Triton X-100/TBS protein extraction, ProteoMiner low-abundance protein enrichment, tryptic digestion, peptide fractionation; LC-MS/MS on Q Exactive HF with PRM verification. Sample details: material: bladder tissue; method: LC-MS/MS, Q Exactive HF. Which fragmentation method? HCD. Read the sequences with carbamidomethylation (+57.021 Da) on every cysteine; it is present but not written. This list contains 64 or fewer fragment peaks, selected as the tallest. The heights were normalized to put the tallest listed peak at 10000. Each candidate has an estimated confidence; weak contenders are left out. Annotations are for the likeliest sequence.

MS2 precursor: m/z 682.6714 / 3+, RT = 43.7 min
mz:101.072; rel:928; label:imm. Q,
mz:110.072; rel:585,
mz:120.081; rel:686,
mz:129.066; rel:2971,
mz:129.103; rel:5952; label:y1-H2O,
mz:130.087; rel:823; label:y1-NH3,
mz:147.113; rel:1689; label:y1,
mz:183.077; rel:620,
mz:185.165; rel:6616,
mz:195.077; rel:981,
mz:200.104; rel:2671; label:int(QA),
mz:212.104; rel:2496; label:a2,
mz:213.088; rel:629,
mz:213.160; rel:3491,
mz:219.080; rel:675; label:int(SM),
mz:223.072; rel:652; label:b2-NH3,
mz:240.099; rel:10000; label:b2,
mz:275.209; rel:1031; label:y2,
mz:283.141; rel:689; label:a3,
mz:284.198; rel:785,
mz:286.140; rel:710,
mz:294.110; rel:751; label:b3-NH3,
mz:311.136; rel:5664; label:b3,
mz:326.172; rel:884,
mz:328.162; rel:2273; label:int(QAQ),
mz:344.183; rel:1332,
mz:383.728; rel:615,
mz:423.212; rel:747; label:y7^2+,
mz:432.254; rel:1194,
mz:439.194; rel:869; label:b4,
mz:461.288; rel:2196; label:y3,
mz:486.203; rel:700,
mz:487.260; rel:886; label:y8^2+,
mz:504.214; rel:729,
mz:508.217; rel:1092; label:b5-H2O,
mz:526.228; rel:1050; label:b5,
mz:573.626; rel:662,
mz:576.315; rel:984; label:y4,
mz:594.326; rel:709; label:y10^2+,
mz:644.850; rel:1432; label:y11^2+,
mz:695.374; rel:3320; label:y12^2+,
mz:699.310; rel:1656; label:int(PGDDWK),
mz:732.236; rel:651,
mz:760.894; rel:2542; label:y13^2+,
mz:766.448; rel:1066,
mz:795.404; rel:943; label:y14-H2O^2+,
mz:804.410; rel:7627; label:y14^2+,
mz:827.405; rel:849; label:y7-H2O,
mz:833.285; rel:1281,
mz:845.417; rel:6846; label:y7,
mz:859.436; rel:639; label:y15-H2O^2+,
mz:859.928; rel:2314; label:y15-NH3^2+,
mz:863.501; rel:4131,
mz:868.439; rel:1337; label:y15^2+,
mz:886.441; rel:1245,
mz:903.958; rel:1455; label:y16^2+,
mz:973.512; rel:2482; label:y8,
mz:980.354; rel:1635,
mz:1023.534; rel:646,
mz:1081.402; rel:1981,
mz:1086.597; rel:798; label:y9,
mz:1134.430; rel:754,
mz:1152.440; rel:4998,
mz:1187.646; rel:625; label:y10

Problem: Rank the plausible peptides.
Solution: (-17.03)-QQAQSMTTTIKPGDDWKK
Reliability: 0.99
Not ruled out: nothing close

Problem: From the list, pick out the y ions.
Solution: y1, y2, y3, y4, y7, y8, y9, y10, y11, y12, y13, y14, y15 and y16.